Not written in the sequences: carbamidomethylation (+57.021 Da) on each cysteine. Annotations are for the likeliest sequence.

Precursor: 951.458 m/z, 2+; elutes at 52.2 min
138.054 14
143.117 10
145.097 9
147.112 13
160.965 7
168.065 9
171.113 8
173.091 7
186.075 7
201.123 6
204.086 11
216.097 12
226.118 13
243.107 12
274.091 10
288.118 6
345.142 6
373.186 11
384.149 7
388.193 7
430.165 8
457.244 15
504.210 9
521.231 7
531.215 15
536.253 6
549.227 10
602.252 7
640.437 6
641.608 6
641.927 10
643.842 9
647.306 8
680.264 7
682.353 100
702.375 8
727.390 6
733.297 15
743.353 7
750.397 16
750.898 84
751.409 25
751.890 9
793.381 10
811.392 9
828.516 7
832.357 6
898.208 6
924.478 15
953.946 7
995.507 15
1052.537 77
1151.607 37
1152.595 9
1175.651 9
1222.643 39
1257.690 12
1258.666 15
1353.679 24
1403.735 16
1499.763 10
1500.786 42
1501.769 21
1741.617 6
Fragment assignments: 143.117: internal AV-CO, 145.097: a2, 147.112: y1, 171.113: internal AV, 173.091: b2, 226.118: internal PQ, 288.118: b3, 345.142: b4, 373.186: internal PQF, 384.149: b5-H2O, 457.244: y3, 521.231: a6, 531.215: b6-H2O, 549.227: b6, 680.264: b7, 682.353: y5, 733.297: b8-H2O, 793.381: y6-H2O, 811.392: y6, 832.357: b9-H2O, 924.478: y7, 995.507: y8, 1052.537: y9, 1151.607: y10, 1222.643: y11, 1353.679: y12
Sequence: TADGGFMAVGALEPQFYK
Match confidence: 99%
Chemical formula: C87H128N20O26S | Share of listed intensity explained: 51% | Cleavages seen: 13 of 17 | Observed mass: 1900.901 Da

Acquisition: organism=Canis lupus lupus. Proteins extracted in urea/TEAB with protease inhibitor (EasyPep kit), reduced with TCEP, alkylated with iodoacetamide, digested 3 h, cleaned up, dried and resuspended in 0.1% formic acid; analysed on a Q Exactive. The sample: material: periodontal ligament stem cells. Proteolytic enzyme: trypsin. The experiment used Q Exactive as its mass spectrometer.